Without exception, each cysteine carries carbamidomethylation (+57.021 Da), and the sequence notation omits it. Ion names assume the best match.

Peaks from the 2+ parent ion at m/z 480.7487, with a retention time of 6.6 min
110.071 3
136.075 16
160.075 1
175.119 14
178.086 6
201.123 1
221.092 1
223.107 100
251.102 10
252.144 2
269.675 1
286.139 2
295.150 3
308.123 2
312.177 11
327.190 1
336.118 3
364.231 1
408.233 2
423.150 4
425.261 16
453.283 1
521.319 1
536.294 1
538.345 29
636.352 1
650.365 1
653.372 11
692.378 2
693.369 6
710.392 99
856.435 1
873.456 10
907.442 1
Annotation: 175.119 y1 +R | 312.177 y2 +H | 425.261 y3 +L | 538.345 y4 +I | 269.675 y4 2+ | 653.372 y5 +D | 327.190 y5 2+ | 710.392 y6 +G | 873.456 y7 +Y | 251.102 b2 +SY | 308.123 b3 +G | 423.150 b4 +D | 295.150 y2-NH3 | 408.233 y3-NH3 | 521.319 y4-NH3 | 692.378 y6-H2O | 693.369 y6-NH3 | 856.435 y7-NH3 | 223.107 a2 | 221.092 int(YG) | 286.139 int(GDI) | 336.118 int(YGD) | 364.231 int(ILH) | 110.071 imm(H) | 136.075 imm(Y)
Proposed peptide: SYGDILHR, probability 0.99
Chemical formula: C42H65N13O13
Matched intensity: 95%
Measured neutral mass: 959.483 Da
Residues whose order the peaks leave open: none

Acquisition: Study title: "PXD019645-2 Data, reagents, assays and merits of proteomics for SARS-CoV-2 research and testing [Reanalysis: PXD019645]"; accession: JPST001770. The proteins were cleaved with trypsin. The experiment used Orbitrap Fusion Lumos as its mass spectrometer.